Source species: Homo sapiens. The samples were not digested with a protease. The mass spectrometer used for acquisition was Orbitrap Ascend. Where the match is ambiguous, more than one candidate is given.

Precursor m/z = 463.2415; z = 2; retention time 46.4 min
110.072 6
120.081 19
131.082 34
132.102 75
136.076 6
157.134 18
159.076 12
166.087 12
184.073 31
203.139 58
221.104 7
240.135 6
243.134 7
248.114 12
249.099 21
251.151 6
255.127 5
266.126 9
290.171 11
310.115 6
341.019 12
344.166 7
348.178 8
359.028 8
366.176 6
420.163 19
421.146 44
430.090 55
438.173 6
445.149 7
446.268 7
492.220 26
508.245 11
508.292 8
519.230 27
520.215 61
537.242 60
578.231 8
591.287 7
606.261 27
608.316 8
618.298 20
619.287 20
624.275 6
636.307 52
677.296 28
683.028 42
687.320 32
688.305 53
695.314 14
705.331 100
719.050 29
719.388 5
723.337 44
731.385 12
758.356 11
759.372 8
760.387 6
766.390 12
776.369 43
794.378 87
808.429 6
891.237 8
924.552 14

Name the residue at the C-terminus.
Leucine or isoleucine, symbol L/I.

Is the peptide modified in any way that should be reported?
Modifications to report: none.

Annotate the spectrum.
{"132.102": "y1", "203.139": "y2", "290.171": "y3", "266.126": "b2", "438.173": "b4", "537.242": "b5", "636.307": "b6", "723.337": "b7", "794.378": "b8", "248.114": "b2-H2O", "249.099": "b2-NH3", "420.163": "b4-H2O", "421.146": "b4-NH3", "519.230": "b5-H2O", "520.215": "b5-NH3", "618.298": "b6-H2O", "619.287": "b6-NH3", "705.331": "b7-H2O", "776.369": "b8-H2O", "608.316": "a6", "766.390": "a8", "131.082": "int. SA-CO", "159.076": "int. SA", "310.115": "int. HGD", "110.072": "immonium H"}

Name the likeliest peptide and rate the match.
QHGDVVSAI (near certain)

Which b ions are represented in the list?
b2, b4, b5, b6, b7 and b8.

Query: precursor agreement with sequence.
The theoretical value, m/z 463.2405, yields a relative error of +2.1 ppm.

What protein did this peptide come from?
Na(+)/H(+) exchange regulatory cofactor NHE-RF1 (NHERF1, O14745), residues 211 to 219.